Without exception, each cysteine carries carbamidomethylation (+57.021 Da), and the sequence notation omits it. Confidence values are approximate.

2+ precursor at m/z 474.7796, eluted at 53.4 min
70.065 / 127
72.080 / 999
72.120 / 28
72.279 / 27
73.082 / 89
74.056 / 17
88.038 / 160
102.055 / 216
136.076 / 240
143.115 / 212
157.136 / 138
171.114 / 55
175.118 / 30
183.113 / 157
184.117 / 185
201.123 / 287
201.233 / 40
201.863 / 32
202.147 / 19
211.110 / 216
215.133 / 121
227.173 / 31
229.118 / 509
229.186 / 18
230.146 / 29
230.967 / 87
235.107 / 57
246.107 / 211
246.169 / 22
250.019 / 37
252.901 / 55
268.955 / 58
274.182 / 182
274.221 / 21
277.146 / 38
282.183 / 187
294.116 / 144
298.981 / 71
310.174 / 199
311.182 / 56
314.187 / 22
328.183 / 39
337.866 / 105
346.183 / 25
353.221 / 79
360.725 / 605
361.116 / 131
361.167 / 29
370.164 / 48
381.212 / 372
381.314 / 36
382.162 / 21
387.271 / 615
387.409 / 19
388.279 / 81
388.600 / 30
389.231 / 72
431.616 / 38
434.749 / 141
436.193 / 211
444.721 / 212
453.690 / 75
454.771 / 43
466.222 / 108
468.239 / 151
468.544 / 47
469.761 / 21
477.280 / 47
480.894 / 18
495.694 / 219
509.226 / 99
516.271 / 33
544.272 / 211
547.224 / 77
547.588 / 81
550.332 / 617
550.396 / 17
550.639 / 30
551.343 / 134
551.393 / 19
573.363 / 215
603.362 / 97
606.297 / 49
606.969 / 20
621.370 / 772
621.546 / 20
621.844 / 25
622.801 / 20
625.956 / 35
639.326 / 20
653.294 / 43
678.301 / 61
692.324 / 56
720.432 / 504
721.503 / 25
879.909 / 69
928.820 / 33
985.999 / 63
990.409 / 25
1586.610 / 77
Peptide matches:
1. EVVAYLVR: very high, 99%
Elemental formula: C44H73N11O12
Intensity explained: 53%
Bonds covered: 6 of 7
Precursor neutral mass: 947.545 Da
Order taken from the database: E1-V2
Identified fragments: 175.118 (y(1)); 274.182 (y(2)); 387.271 (y(3)); 550.332 (y(4)); 621.370 (y(5)); 720.432 (y(6)); 360.725 (y(6)^2); 229.118 (b(2)); 328.183 (b(3)); 211.110 (b(2)-18); 310.174 (b(3)-18); 381.212 (b(4)-18); 544.272 (b(5)-18); 102.055 (a(1)); 201.123 (a(2)); 235.107 (internal-AY); 72.080 (imm. V); 136.076 (imm. Y)

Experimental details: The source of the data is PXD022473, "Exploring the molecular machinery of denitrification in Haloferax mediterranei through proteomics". The sample was taken from Haloferax mediterranei ATCC 33500. Sample conditions: strain: R-4 (ATCC 33500); material: membrane fraction (detergent micelles); genotype: wild type; treatment: anaerobic with 50 mM nitrate (denitrifying); time: 6 days anaerobic incubation; medium: 20% salt water with 0.5% yeast extract; extract: Triton X-100 solubilised membrane proteins; method: reversed-phase peptide LC, positive ESI QTOF, Auto MS/MS. Protease for the digest: trypsin. Dissociation method: CID.